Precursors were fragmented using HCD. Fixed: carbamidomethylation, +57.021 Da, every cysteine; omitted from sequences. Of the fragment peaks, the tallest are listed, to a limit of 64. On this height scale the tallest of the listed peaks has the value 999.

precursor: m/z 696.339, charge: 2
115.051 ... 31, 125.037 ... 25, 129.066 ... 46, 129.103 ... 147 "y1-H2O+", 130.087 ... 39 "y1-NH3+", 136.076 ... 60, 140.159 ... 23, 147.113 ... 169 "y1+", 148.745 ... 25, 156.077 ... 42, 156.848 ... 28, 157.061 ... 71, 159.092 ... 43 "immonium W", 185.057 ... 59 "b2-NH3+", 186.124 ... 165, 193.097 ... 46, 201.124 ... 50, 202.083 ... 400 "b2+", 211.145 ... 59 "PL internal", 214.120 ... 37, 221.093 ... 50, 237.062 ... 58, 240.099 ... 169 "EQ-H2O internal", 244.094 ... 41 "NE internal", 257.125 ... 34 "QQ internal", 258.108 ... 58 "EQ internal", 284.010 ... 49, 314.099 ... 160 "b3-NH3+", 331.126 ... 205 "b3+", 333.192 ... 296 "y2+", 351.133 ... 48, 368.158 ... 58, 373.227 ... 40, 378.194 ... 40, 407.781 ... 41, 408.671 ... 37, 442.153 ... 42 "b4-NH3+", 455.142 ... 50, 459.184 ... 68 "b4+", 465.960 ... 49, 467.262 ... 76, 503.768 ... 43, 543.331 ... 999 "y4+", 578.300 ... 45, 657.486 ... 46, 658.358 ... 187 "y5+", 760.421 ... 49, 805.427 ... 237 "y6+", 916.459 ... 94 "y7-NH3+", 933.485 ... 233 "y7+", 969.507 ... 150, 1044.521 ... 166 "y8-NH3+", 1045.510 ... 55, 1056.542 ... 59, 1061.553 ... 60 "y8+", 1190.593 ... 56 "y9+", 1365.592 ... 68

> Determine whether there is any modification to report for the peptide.
No reportable modification.

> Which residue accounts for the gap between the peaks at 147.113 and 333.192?
The distance between the peaks is 186.079, which fits the residue mass of tryptophan (W), 186.079.

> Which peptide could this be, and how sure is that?
1. SNEQQFDPLWK, probability 99%

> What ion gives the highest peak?
Ion y4+ is the peak at m/z 543.331: the last 4 residues (PLWK), charge 1+.

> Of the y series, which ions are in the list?
y1, y2, y4, y5, y6, y7, y8 and y9.

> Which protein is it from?
Protein tyrosine phosphatase domain-containing protein 1 (PTPDC1, A2A3K4), residues 364 to 374.

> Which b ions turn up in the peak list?
b2, b3 and b4.